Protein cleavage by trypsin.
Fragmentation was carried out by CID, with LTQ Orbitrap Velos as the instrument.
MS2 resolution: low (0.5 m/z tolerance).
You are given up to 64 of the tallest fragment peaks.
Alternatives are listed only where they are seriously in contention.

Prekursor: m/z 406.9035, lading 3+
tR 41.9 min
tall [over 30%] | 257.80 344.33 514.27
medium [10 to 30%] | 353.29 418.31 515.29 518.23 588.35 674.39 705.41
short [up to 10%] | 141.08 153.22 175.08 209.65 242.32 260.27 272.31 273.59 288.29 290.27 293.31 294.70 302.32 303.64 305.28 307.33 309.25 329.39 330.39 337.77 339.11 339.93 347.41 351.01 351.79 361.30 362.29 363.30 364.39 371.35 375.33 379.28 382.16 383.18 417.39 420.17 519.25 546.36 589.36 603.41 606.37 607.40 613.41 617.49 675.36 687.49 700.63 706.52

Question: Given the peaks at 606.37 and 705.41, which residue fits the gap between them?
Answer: The observed gap, 99.04, agrees with the residue mass of valine (V), 99.07.

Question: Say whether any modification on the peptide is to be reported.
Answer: Yes, specifically an iTRAQ 8-plex tag on the N-terminus.

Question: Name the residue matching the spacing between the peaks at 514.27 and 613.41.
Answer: Peak-to-peak difference 99.14; matches valine (V), residue mass 99.07.

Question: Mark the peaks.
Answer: 175.08 -> y1; 514.27 -> y4; 257.80 -> y4^2+; 613.41 -> y5; 307.33 -> y5^2+; 420.17 -> b1; 606.37 -> b3; 705.41 -> b4; 353.29 -> b4^2+; 588.35 -> b3-18; 344.33 -> b4-18^2+; 515.29 -> y4 isotope; 589.36 -> b3-18 isotope; 607.40 -> b3 isotope; 706.52 -> b4 isotope

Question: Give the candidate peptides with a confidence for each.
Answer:
- [iTRAQ8plex]-DVSVPELR	99%

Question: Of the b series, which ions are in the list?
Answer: b1, b3 and b4.

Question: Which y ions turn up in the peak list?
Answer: y1, y4 and y5.

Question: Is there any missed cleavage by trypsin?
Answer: No missed cleavages.